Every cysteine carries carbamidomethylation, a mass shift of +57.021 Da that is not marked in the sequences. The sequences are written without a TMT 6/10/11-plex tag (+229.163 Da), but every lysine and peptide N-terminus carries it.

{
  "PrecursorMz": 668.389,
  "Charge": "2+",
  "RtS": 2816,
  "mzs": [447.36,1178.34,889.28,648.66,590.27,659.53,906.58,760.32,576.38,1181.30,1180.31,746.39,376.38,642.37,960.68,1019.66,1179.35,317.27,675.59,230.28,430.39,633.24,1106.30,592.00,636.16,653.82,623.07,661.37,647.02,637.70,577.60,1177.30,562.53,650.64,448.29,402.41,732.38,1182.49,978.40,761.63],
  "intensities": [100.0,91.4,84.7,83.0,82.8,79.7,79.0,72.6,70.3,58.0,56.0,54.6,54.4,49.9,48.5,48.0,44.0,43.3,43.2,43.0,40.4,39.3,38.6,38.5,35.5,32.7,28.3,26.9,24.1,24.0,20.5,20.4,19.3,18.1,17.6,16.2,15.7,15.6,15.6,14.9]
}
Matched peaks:
376.38  y1
447.36  y2
576.38  y3
675.59  y4
746.39  y5
906.58  y6
1019.66  y7
317.27  b1
430.39  b2
590.27  b3
661.37  b4
960.68  b7
402.41  a2
562.53  a3
659.53  precursor-18^2+
448.29  y2 iso1
Candidate: SLCAVEAK (0.99)
PTMs: only the fixed ones

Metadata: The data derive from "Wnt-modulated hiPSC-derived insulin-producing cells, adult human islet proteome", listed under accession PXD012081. Sample from Homo sapiens. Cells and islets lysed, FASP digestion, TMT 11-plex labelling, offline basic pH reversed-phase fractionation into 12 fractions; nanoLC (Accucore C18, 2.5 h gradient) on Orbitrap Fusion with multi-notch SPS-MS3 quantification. The sample: run type: fraction series; material: hiPSC-derived pancreatic endocrine cells and adult pancreatic islets (mixed in TMT pool); extract: basic pH reversed-phase peptide fraction. The digesting enzyme was trypsin. MS2 spectra: CID, acquired on Orbitrap Fusion. Expect fragment mass errors of up to 0.5 m/z.